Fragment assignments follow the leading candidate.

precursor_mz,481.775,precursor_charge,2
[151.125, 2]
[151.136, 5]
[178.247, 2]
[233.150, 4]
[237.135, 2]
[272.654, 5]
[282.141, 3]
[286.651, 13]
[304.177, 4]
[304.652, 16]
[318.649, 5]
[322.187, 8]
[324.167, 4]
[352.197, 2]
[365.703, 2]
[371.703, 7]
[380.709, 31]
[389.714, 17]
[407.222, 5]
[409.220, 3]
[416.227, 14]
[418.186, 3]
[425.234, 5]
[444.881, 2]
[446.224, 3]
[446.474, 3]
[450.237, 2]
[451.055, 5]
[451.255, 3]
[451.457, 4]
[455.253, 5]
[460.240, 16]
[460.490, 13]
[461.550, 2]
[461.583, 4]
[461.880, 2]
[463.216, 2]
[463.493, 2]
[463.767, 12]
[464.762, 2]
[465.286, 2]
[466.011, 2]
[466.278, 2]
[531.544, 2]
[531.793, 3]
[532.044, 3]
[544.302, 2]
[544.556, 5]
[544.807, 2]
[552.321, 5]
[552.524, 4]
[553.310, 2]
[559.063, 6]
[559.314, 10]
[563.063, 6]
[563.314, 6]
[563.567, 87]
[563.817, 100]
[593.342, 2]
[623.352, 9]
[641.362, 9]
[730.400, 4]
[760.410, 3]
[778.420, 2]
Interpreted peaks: 380.71 (y7-18^2+), 389.71 (y7^2+), 416.23 (b8^2+), 623.35 (y6-18), 641.36 (y6), 322.19 (b3), 407.22 (b8-18^2+), 304.18 (b3-18), 730.40 (b7), 233.15 (y2), 760.41 (y7-18), 409.22 (b4), 465.29 (y4-18), 365.70 (b7^2+), 352.20 (y3-18), 593.34 (b6), 778.42 (y7)
Peptide call: ALHSAIHTI
Estimated probability: 0.75
Also possible: LAHLTGHTL (confidence 0.25)
Precursor neutral mass: 961.535 Da

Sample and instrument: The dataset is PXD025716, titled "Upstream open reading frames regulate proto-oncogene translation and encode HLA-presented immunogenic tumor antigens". The sample derives from Homo sapiens. Sample details: material: CD34-enriched hematopoietic progenitor cells from mobilized blood; clinical group: benign (no hematological malignancy); extract: HLA class I peptides (W6/32 immunoaffinity); method: nano-LC-MS/MS, Orbitrap Fusion Lumos, CID, positive. Which protease was used? None; the peptides were measured undigested. Precursors were fragmented using CID.